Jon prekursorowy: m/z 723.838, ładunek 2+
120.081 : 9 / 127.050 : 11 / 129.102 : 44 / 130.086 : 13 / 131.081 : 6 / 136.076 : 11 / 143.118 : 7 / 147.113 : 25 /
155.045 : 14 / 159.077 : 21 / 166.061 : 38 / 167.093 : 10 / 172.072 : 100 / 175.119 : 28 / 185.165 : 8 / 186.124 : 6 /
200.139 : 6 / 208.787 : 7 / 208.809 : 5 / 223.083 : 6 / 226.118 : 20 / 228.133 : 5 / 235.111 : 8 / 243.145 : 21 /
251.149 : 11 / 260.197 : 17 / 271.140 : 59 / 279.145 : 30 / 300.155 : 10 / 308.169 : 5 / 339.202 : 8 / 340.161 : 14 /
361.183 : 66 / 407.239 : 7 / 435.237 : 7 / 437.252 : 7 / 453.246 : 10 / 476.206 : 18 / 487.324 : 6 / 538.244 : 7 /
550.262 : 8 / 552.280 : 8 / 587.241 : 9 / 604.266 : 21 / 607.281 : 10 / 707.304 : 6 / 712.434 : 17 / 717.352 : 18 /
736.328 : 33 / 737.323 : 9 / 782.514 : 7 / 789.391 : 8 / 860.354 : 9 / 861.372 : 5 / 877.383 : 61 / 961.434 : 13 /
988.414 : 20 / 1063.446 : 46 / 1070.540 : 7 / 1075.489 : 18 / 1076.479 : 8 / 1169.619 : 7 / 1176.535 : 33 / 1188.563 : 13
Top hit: GNVLE[Carbamidomethyl]C[Carbamidomethyl]LQDGER
Probability correct: 90%
Other possibilities: nothing close
Monoisotopic mass: 1445.6569 Da
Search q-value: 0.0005
Observed mass: 1445.661 Da
Matched peaks: b2 = 172.072, y3 = 361.183, y7 = 877.383, b3 = 271.140, y8 = 1063.446, y9 = 1176.535, y1 = 175.119, a3 = 243.145, y5 = 604.266, y4 = 476.206, y6 = 717.352, b2-NH3 = 155.045, internal LE[Carbamidomethyl] = 300.155, y7-NH3 = 860.354, y5-NH3 = 587.241, b5-H2O = 552.280

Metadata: For digestion, trypsin was used. Fragmentation was carried out by HCD, with Q Exactive HF as the instrument.